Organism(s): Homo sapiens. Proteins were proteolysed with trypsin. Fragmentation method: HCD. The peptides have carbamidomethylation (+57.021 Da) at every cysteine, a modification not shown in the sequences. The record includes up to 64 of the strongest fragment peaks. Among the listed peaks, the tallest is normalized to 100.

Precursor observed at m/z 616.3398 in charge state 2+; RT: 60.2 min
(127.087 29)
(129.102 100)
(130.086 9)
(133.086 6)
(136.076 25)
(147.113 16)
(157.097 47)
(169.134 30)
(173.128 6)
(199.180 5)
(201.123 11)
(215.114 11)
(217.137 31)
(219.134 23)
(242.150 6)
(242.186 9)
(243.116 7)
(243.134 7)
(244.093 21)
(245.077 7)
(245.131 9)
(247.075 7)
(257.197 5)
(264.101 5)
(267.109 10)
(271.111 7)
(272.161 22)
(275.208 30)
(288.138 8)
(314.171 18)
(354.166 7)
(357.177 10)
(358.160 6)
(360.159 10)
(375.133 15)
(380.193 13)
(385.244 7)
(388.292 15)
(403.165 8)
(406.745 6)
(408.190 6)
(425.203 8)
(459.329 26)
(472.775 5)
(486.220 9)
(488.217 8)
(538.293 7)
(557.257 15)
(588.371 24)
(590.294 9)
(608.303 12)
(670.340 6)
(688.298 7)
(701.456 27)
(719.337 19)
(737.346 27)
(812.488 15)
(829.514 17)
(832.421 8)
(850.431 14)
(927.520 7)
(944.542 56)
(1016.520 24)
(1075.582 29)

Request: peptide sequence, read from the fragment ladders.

Neutral precursor mass: 1230.665 Da, from m/z 616.3398 at charge 2+.

The y ladder begins at 19.018 (water plus a proton) and is read from the C-terminus:
y1 147.113: +128.095 = K
y2 275.208: +128.095 = K
y3 388.292: +113.084 = L/I
y4 459.329: +71.037 = A
y5 588.371: +129.042 = E
y6 701.456: +113.085 = L/I
y7 829.514: +128.058 = Q
y8 944.542: +115.028 = D
y9 1075.582: +131.040 = M
How far from the last y ion to MH+? 156.09 = a gap that fits R, or G + V (order open)

b ions read from the N-terminal end; the starting point is a proton (1.007):
b? 157.097: +156.090 = a gap that fits R, or G + V (order open)
b? 288.138: +131.041 = M
b? 403.165: +115.027 = D

Partial sequence: [156.090]MDQLEALKK. Each L may be isoleucine.

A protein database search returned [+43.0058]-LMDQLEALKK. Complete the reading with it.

[+43.0058]-L accounts for the 156.090 gap (calc. 156.090).
Total: 1230.664 Da calculated, 1230.665 Da from the precursor.

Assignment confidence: very high
Peak annotations: 129.102 a1; 130.086 y1-17; 147.113 y1; 157.097 b1; 242.150 int. QL; 242.186 int. LK; 243.134 int. LE; 244.093 int. DQ; 247.075 int. MD; 257.197 y2-18; 275.208 y2; 288.138 b2; 314.171 int. LEA; 357.177 int. DQL; 375.133 int. MDQ; 388.292 y3; 403.165 b3; 406.745 y7-17(2+); 459.329 y4; 472.775 y8(2+); 486.220 int. DQLE; 488.217 int. MDQL; 538.293 y9(2+); 588.371 y5; 701.456 y6; 812.488 y7-17; 829.514 y7; 927.520 y8-17; 944.542 y8; 1075.582 y9